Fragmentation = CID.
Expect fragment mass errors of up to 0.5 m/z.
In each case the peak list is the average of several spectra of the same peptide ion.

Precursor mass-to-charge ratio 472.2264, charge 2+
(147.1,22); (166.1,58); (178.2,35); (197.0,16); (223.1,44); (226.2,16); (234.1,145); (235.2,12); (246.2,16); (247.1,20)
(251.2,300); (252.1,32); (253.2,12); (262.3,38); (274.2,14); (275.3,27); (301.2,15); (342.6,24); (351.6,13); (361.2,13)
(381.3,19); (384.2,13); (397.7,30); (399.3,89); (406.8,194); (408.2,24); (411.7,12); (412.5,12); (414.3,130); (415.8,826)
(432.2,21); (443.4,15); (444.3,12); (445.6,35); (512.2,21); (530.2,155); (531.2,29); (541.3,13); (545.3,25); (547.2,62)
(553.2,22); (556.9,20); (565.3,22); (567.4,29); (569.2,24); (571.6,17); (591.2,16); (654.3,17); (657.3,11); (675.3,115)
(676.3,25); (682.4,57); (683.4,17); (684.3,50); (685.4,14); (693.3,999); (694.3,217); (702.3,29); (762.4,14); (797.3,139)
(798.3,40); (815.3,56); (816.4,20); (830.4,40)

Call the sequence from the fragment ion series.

At charge 2+, a precursor m/z of 472.2264 gives a neutral mass of 942.438 Da.

y series from the C-terminal end, starting value H2O + H+ (19.018):
y1 147.1: +128.1 = K/Q
y2 262.3: +115.2 = D
y3 399.3: +137.0 = H
y4 530.2: +130.9 = M
y5 693.3: +163.1 = Y
y6 830.4: +137.1 = H
Beyond the last y ion, up to the whole peptide (MH+): 113.0 = L/I

b series | from N-terminus | start H+ (1.007):
b2 251.2: +250.2 = a gap that fits C + F, or C + M(+15.99), or H + L/I, or S + Y (order open)
b3 414.3: +163.1 = Y
b4 545.3: +131.0 = M
b5 682.4: +137.1 = H
b6 797.3: +114.9 = D
(MH+ - H2O) less the final b ion: 128.1 = K/Q

Spectrum assigned to IHYMHDK (calc. 942.438 Da). These steps cannot tell L from I or K from Q.

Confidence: 0.99
Fragment annotation: 147.1 (y1+), 251.2 (b2+), 262.3 (y2+), 399.3 (y3+), 406.8 (y6-H2O++), 414.3 (b3+), 415.8 (y6++), 512.2 (y4-H2O+), 530.2 (y4+), 531.2 (y4+ iso1), 545.3 (b4+), 675.3 (y5-H2O+), 682.4 (b5+), 683.4 (b5+ iso1), 693.3 (y5+), 694.3 (y5+ iso1), 797.3 (b6+), 798.3 (b6+ iso1), 830.4 (y6+)